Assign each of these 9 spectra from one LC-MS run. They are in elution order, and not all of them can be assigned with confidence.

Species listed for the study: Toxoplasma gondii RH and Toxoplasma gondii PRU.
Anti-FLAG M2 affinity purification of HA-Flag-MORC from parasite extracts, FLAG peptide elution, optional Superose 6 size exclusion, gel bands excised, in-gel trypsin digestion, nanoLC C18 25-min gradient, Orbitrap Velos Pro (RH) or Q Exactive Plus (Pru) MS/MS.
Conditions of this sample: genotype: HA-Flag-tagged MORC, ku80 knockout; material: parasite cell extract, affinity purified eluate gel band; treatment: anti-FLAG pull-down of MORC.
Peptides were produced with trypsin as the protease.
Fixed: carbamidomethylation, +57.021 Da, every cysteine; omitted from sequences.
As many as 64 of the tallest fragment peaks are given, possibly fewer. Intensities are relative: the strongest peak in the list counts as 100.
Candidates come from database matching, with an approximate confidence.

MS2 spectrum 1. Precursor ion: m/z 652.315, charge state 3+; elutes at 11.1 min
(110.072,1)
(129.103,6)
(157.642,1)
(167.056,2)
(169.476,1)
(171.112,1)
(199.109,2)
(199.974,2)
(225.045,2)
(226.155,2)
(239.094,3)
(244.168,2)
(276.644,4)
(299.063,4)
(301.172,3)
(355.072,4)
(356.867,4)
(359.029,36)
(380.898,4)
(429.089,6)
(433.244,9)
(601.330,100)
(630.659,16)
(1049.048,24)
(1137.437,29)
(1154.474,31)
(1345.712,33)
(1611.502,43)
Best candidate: TPEARPACADGEVPATGQK 0.60; none of these 0.40
Peak assignments:
129.103,y1-H2O
171.112,a2
199.109,b2
301.172,y6 2+
433.244,y4
601.330,y6

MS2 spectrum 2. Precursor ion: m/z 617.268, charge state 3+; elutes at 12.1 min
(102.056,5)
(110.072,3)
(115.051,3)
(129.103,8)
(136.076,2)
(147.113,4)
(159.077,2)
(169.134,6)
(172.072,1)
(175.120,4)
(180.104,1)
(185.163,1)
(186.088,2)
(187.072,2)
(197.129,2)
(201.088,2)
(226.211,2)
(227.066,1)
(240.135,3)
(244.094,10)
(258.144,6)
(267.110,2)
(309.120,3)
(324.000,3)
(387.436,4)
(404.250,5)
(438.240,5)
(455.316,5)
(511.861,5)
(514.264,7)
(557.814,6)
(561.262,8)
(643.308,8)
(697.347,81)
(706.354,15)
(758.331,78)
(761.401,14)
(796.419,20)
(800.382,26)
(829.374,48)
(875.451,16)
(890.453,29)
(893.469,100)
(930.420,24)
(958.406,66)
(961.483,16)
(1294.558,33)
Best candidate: GGEAGNAGDCAEDLEKEK 0.90
Chemical formula: C72H116N22O33S
Share of listed intensity explained: 15%
Protein's organism: Toxoplasma gondii
Peak assignments:
102.056,Imm-E
115.051,b2
129.103,y1-H2O
147.113,y1
244.094,b3
258.144,y2-H2O
404.250,y3
561.262,y9 2+
761.401,y6
890.453,y7
961.483,y8
Probable second peptide in the scan: LREDENAEPVGTTYQK (3+, m/z 617.30): y3 438.240, b4 514.264, b5 643.308, y7 796.419

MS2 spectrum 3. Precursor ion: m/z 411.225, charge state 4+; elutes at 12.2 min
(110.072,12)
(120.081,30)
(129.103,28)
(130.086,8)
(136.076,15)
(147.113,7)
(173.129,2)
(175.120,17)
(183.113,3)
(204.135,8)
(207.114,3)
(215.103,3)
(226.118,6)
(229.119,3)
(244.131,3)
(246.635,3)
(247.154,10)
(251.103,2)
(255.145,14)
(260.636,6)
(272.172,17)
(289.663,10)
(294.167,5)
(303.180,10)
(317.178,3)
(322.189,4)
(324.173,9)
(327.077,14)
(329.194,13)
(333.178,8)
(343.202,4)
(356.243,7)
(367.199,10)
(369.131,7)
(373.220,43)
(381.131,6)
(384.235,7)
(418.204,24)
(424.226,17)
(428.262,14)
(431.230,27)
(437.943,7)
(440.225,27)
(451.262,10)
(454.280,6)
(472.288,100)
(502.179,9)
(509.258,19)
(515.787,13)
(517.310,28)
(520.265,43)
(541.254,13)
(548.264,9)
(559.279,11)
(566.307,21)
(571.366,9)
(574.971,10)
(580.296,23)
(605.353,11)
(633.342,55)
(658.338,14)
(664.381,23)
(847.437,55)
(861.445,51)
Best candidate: RQVHGSVDVFDRVK 0.80; none of these 0.20
Peak assignments:
110.072,Imm-H
120.081,Imm-F
129.103,y1-H2O
130.086,y1-NH3
147.113,y1
226.118,internal GSV-H2O
244.131,internal GSV
289.663,b5 2+
324.173,b6-H2O 2+
333.178,b6 2+
356.243,a3
373.220,y6-H2O 2+
384.235,b3
431.230,y7-NH3 2+
440.225,b8 2+
517.310,y4
664.381,y5
861.445,b8-H2O

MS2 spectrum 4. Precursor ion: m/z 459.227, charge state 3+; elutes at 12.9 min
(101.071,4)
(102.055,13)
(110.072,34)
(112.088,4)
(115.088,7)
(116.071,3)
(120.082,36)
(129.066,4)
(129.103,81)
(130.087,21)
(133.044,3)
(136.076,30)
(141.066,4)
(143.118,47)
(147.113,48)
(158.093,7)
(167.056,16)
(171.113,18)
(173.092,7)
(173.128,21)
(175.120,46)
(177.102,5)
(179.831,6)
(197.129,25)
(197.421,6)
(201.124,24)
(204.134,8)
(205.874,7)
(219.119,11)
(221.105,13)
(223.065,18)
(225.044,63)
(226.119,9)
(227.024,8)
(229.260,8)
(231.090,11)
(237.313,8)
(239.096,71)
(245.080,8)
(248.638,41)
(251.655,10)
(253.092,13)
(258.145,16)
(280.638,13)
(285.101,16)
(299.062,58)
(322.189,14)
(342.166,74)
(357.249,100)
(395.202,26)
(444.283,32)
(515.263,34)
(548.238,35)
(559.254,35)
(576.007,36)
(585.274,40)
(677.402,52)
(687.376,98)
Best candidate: no peptide assigned

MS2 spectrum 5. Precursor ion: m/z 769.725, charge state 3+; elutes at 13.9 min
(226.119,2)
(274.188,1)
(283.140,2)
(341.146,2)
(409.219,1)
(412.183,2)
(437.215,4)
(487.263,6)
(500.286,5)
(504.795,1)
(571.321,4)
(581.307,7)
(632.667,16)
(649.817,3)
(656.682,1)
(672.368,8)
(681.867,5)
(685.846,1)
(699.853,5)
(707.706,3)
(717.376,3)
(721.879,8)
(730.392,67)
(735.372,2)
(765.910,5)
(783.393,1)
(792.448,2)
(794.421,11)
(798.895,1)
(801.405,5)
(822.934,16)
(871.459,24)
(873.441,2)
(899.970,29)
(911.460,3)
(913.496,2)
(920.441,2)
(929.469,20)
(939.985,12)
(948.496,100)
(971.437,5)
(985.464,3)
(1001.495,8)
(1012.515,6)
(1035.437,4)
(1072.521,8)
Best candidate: DAPGAPGPGGAPPQEGAAPRPLGNR 0.90
Chemical formula: C98H155N33O32
Share of listed intensity explained: 70%
Protein's organism: Toxoplasma gondii
Peak assignments:
226.119,internal PQ
283.140,internal GAPG
341.146,b4
412.183,b5
437.215,internal PGPGGA
681.867,y13 2+
707.706,y23 3+
721.879,y14-NH3 2+
730.392,y14 2+
765.910,y15 2+
792.448,y7-NH3
794.421,y16 2+
822.934,y17 2+
871.459,y18 2+
899.970,y19 2+
939.985,y20-NH3 2+
948.496,y20 2+
1001.495,b23-NH3 2+

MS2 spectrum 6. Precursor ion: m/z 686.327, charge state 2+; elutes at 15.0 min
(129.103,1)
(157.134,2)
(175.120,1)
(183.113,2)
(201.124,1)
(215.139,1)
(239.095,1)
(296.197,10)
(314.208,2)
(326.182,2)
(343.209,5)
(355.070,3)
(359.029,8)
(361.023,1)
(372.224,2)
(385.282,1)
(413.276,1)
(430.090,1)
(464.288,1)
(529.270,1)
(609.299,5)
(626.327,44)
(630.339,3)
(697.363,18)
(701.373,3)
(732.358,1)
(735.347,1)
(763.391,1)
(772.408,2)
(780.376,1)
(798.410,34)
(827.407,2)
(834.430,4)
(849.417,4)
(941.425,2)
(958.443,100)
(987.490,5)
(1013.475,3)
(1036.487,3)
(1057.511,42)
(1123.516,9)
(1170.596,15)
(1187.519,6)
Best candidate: AISSDADM(ox)TAFVK 0.90
Chemical formula: C58H94N14O22S
Share of listed intensity explained: 5%
Peak assignments:
129.103,y1-H2O
157.134,a2
464.288,y4
827.407,y7
834.430,y8-CH4SO
1013.475,y9
1187.519,y11

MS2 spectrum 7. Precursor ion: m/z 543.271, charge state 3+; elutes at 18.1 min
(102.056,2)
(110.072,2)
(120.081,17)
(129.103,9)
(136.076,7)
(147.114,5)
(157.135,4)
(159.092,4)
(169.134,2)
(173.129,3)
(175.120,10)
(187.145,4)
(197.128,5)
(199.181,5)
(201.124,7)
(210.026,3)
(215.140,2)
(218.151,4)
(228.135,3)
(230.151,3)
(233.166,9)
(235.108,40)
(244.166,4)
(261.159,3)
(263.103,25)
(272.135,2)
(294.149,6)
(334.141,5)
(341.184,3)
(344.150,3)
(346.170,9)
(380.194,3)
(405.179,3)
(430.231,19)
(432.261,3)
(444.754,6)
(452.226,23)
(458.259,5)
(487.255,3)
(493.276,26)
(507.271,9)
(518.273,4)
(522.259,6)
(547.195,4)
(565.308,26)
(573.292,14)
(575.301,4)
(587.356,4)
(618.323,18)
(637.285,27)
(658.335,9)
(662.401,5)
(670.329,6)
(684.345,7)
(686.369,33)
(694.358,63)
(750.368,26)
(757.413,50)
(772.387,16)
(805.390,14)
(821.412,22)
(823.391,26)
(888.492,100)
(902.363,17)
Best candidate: none found
Part of the spectrum fits: DFALDVEM(ox)K (2+, m/z 542.25): y1 147.114, b2 263.103, y2 294.149, b3 334.141, y4 522.259, y5 637.285, y6 750.368, y7 821.412

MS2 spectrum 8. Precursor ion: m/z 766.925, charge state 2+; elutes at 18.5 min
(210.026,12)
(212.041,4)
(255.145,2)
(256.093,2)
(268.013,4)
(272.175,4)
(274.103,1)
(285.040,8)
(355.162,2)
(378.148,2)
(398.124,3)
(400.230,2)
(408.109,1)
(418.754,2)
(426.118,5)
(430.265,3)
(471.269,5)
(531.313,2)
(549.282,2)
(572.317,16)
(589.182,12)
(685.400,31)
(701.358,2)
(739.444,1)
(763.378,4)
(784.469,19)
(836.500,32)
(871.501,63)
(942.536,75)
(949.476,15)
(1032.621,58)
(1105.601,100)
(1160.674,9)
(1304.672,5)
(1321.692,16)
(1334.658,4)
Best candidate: DASVQPVPGPPLTVR 0.90
Chemical formula: C68H113N19O21
Share of listed intensity explained: 20%
Protein's organism: Toxoplasma gondii
Peak assignments:
256.093,b3-H2O
274.103,b3
355.162,b4-H2O
418.754,y8 2+
739.444,y7
836.500,y8
1032.621,y10
1160.674,y11

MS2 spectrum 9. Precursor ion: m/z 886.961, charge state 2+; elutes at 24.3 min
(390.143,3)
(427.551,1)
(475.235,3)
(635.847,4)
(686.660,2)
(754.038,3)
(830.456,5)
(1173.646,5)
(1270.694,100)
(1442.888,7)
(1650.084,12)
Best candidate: M(ox)QGGLPPVFPLWTSAR 0.90
Chemical formula: C82H125N21O21S
Share of listed intensity explained: 81%
Protein's organism: Toxoplasma gondii
Peak assignments:
390.143,b4
635.847,y11 2+
830.456,y7
1173.646,y10
1270.694,y11